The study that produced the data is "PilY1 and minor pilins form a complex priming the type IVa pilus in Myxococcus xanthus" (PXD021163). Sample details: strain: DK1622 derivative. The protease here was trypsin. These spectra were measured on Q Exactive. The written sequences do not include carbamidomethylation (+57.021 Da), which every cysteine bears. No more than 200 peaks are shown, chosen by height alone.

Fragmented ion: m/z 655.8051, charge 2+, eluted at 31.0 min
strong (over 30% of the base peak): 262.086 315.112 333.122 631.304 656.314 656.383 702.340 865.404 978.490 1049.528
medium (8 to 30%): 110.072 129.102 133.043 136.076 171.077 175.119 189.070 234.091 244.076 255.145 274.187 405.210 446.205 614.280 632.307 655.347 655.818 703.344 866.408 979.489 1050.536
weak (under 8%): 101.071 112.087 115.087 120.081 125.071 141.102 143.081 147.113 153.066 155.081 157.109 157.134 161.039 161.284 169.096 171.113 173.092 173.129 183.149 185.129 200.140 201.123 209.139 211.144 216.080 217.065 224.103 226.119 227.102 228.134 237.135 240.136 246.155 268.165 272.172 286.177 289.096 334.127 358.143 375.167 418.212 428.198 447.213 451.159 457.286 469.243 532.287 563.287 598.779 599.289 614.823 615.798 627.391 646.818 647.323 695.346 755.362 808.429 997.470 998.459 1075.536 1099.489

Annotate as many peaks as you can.
y1 +R: 175.119
y3 +TE: 405.210
y5 +PE: 631.304
y6 +A: 702.340
y7 +Y: 865.404
y8 +L: 978.490
y9 +A: 1049.528
b2 +CT: 262.086
b3 +A: 333.122
b4 +L: 446.205
y1-H2O: 157.109
y5-NH3: 614.280
b2-H2O: 244.076
b3-H2O: 315.112
b4-H2O: 428.198
a1: 133.043
a2: 234.091
a4: 418.212
int(AP-CO): 141.102
int(TA-H2O): 155.081
int(AL-CO): 157.134
int(AP): 169.096
int(TA): 173.092
int(AL): 185.129
int(PE): 227.102
int(TAL-H2O): 268.165
int(TAL): 286.177
imm. R-NH3: 112.087
imm. Y: 136.076
b3 isotope: 334.127
b4 isotope: 447.213
y5 isotope: 632.307
y6 isotope: 703.344
y7 isotope: 866.408
y8 isotope: 979.489
y9 isotope: 1050.536

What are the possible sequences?
CTALYAPETER
Estimated probability: 99%

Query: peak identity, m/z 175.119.
What appears at m/z 175.119 is y1, namely the last residue (R), charge 1+.

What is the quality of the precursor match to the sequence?
theoretical_mz=655.8059; error=-1.2 ppm.